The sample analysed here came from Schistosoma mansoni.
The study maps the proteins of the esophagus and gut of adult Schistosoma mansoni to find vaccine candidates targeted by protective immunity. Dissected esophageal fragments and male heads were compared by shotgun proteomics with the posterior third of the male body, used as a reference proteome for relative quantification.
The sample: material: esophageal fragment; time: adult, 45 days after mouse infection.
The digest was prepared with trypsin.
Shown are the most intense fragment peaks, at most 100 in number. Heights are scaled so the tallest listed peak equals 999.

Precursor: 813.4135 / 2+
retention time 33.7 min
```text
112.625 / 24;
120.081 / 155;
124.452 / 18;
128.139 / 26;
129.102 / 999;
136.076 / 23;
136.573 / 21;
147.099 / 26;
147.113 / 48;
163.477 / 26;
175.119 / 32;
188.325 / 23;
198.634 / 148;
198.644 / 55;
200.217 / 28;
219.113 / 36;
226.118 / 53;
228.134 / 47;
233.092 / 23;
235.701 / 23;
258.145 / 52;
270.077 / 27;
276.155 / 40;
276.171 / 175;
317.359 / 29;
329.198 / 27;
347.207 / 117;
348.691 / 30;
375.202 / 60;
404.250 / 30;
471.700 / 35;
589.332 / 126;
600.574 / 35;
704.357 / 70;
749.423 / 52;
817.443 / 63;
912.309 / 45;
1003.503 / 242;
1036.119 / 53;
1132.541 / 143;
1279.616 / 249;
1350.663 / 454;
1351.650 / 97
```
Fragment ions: 120.081 = imm. F | 129.102 = y1-H2O | 147.113 = y1 | 219.113 = AF internal | 258.145 = y2-H2O | 276.155 = y2 | 276.171 = b2 | 329.198 = b3-H2O | 347.207 = b3 | 404.250 = y3 | 589.332 = y5 | 704.357 = y6 | 817.443 = y7 | 1003.503 = y9 | 1132.541 = y10 | 1279.616 = y11 | 1350.663 = b12
Proposed peptide: FKAFEGELDANKEK (prob. 0.99)
Molecular formula: C73H112N18O24
Cleavages seen: 10 of 13
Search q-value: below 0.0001
Protein match: Spectrin beta chain (A0A3Q0KNV9)
Residues: 1321-1334
Species: Schistosoma mansoni
Measured neutral mass: 1624.812 Da
Residues the ladder does not order: F1-K2, G6-E7, A10-N11